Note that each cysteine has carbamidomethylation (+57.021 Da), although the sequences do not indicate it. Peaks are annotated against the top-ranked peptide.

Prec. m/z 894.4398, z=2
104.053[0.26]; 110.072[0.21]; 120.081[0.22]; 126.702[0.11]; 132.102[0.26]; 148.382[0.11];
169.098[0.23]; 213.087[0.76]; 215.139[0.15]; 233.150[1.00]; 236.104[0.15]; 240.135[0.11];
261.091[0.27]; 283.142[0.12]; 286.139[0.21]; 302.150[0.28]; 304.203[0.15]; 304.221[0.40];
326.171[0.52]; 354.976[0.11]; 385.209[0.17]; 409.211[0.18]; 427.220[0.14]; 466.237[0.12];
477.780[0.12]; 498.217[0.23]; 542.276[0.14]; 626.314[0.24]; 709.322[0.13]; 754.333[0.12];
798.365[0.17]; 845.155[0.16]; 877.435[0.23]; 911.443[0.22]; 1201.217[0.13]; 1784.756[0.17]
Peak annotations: 132.102 (y1), 233.150 (y2), 877.435 (y8), 286.139 (b3), 498.217 (b5), 911.443 (b9), 215.139 (y2-H2O), 326.171 (int DIP), 385.209 (int PSSL), 427.220 (int PDLT), 626.314 (int PDLTQA), 104.053 (immonium M)
Best candidate: GDIPDLTQAPSSLMETL
Certainty: 0.90
PTMs: none | Chemical formula: C76H126N18O29S | Precursor error: -0.5 ppm | Share of listed intensity explained: 44% | Bond coverage: 5 of 16 | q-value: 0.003

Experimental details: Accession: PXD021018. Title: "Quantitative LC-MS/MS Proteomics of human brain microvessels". Organism(s): Homo sapiens. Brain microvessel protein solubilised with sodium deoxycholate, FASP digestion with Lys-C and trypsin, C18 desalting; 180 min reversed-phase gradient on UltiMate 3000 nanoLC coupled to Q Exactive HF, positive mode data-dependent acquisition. Recorded for this sample: material: brain microvessels; extract: tryptic peptides (FASP). Digest: trypsin. Instrument and fragmentation method: Q Exactive HF, HCD.